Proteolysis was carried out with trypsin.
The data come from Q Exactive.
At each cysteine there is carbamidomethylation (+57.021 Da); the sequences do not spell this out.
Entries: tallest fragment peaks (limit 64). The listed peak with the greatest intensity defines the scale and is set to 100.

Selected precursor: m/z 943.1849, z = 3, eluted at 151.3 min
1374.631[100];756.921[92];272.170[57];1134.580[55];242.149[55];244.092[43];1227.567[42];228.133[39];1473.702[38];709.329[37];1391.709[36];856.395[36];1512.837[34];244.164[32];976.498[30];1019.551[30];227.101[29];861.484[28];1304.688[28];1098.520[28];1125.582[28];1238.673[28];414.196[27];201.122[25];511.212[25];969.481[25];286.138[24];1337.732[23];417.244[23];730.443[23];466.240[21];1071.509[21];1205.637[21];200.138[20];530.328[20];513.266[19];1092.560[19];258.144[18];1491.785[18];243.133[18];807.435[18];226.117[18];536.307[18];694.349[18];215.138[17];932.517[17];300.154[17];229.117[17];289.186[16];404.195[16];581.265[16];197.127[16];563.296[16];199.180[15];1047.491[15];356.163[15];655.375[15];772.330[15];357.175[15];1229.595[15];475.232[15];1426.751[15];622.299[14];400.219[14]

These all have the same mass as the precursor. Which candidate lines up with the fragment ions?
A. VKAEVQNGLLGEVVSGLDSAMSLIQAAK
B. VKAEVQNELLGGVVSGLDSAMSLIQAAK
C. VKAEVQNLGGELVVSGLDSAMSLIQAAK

C, VKAEVQNLGGELVVSGLDSAMSLIQAAK.

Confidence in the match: 90%
Matched peaks: y(2)-H2O 200.138, y(2)-NH3 201.122, int LGG 228.133, int GGE 244.092, int SGL 258.144, int GLD 286.138, y(3) 289.186, int AEV 300.154, int EVQ 357.175, y(4)-NH3 400.219, y(4) 417.244, y(5) 530.328, b(11)++ 563.296, b(6) 655.375, y(7) 730.443, y(8) 861.484, y(9) 932.517, y(10) 1019.551, b(11) 1125.582, y(11) 1134.580, b(12) 1238.673, y(13) 1304.688, b(13) 1337.732, y(14) 1391.709